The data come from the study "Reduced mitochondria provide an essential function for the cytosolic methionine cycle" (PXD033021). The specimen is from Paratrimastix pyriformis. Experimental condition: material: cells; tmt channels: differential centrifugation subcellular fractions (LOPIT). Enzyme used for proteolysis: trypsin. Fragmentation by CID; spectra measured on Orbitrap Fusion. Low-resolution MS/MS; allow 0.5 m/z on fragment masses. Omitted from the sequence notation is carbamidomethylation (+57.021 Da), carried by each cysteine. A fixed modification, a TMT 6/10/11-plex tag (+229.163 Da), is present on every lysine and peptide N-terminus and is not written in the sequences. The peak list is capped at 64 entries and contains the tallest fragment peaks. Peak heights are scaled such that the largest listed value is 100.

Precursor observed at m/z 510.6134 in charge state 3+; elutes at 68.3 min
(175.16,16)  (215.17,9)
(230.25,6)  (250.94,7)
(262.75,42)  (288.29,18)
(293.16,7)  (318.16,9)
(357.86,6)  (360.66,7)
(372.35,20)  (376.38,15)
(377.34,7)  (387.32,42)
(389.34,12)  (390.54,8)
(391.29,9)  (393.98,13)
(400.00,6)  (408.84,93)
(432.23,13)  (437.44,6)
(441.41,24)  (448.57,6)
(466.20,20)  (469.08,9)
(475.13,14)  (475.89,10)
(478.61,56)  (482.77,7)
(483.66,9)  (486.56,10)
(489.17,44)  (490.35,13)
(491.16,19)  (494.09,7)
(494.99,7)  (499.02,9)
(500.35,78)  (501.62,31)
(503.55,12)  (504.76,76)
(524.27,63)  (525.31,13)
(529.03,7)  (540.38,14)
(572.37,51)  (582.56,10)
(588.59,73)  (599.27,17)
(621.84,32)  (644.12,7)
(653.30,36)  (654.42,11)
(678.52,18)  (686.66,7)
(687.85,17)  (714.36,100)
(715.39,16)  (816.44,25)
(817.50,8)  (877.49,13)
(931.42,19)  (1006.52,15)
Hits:
* AAQVDYEHVIR, 0.99
PTMs: only the fixed ones; Chemical formula: C65[13C]4H109N18[15N]O20; Bonds covered: 9 of 10; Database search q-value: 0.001; Protein's organism: Paratrimastix pyriformis; Measured neutral mass: 1528.818 Da; Termini: one end was not made by the enzyme; Order not fixed by the main ion series: A1-A2
What each peak is:
y1 175.16
y2 288.29
y3 387.32
y4 524.27
y4(2+) 262.75
y5 653.30
y6 816.44
y6(2+) 408.84
y7 931.42
y7(2+) 466.20
b2 372.35
b3 500.35
b4 599.27
b5 714.36
b5(2+) 357.86
b6 877.49
b7 1006.52
b8(2+) 572.37
b9(2+) 621.84
b10(2+) 678.52
b7-H2O(2+) 494.99
precursor-H2O(3+) 504.76
y4 iso1 525.31
y5 iso1 654.42
b5 iso1 715.39
y6 iso1 817.50